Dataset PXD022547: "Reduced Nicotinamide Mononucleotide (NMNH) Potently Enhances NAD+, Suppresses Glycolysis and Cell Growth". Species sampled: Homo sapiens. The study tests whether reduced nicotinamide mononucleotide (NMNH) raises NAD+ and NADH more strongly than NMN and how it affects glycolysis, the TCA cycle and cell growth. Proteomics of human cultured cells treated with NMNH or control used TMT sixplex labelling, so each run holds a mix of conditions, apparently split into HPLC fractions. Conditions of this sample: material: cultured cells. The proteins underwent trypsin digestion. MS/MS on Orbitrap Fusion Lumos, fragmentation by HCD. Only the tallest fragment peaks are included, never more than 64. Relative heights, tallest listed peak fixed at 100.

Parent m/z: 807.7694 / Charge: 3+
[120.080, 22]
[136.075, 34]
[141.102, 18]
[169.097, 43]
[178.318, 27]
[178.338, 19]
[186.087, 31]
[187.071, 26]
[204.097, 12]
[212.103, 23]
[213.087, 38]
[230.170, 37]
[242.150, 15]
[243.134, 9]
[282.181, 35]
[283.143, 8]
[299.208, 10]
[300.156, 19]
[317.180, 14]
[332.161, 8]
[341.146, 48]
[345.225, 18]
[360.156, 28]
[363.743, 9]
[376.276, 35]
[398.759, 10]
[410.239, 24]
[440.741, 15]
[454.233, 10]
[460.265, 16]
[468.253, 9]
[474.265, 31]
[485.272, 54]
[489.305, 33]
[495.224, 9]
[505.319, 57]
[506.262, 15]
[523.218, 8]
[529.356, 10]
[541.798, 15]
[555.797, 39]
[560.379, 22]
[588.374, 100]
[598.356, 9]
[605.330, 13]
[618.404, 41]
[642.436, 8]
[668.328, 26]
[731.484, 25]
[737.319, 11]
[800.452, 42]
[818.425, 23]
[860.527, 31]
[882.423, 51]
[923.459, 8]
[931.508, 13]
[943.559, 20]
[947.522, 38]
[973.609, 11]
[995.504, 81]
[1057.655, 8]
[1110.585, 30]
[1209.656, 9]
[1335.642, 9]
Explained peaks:
120.080 imm. F
136.075 imm. Y
186.087 y2-H2O
187.071 y2-NH3
204.097 y2
230.170 intact tag
282.181 int(LPA)
300.156 y3-NH3
317.180 y3
360.156 int(PDF)
410.239 int(PALQ)
474.265 b6(2+)
485.272 y5
489.305 b2
523.218 int(PDFY)
555.797 b7(2+)
560.379 a3
588.374 b3
598.356 y6
605.330 b8(2+)
737.319 int(PDFYVD)
800.452 b5
947.522 b6
1110.585 b7
1209.656 b8
Candidate peptides:
1. K[TMT6plex]MVPDFYVDSIADLLPALQG - 0.98
Modifications: a TMT 6/10/11-plex tag on K1 | Precursor mass error: -0.0 ppm | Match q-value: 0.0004 | Protein: Glycerol-3-phosphate phosphatase (PGP, A6NDG6) | Observed mass: 2420.286 Da | Residues whose order the peaks leave open: K1-M2, P4-D5, D9-L14, P16-A17, Q19-G20